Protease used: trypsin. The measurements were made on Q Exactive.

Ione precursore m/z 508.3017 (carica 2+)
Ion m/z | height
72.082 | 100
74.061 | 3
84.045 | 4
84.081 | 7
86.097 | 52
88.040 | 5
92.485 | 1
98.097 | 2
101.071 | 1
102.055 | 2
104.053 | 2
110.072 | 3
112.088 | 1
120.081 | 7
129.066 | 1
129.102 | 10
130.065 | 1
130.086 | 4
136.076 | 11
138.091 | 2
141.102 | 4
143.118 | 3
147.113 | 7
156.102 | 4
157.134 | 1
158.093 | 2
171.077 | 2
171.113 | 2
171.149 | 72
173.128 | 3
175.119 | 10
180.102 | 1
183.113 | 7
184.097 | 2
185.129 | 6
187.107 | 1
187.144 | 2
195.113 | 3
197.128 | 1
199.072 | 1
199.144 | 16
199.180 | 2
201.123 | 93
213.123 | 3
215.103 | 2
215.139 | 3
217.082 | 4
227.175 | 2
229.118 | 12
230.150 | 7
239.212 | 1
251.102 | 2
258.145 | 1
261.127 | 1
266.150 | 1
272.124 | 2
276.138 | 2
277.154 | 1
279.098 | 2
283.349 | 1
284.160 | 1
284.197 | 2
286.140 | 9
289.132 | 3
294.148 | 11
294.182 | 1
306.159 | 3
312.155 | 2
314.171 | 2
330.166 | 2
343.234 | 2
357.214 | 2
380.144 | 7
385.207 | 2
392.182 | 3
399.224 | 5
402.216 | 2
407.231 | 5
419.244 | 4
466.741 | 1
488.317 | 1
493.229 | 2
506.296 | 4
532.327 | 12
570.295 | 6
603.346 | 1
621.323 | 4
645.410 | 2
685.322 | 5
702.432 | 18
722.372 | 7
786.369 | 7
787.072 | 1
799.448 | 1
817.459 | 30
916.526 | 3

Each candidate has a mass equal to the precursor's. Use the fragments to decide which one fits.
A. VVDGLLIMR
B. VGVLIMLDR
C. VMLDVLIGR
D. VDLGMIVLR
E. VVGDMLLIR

A: VVDGLLIMR. Matching the b and y ions to the spectrum gives 10 for A, 2 for B, 2 for C, 4 for D and 5 for E.

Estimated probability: 0.99
Ion assignments:
175.119 → y(1)
306.159 → y(2)
419.244 → y(3)
532.327 → y(4)
645.410 → y(5)
702.432 → y(6)
817.459 → y(7)
916.526 → y(8)
199.144 → b(2)
314.171 → b(3)
158.093 → y(1)-NH3
289.132 → y(2)-NH3
402.216 → y(3)-NH3
799.448 → y(7)-H2O
171.149 → a(2)
143.118 → int(GL-CO)
171.113 → int(GL)
187.107 → int(VD-CO)
199.180 → int(LL-CO)
215.103 → int(VD)
227.175 → int(LL)
272.124 → int(VDG)
284.197 → int(GLL)
286.140 → int(DGL)
385.207 → int(VDGL)
399.224 → int(DGLL)
72.082 → immonium V
86.097 → immonium L/I
88.040 → immonium D
104.053 → immonium M
112.088 → immonium R-NH3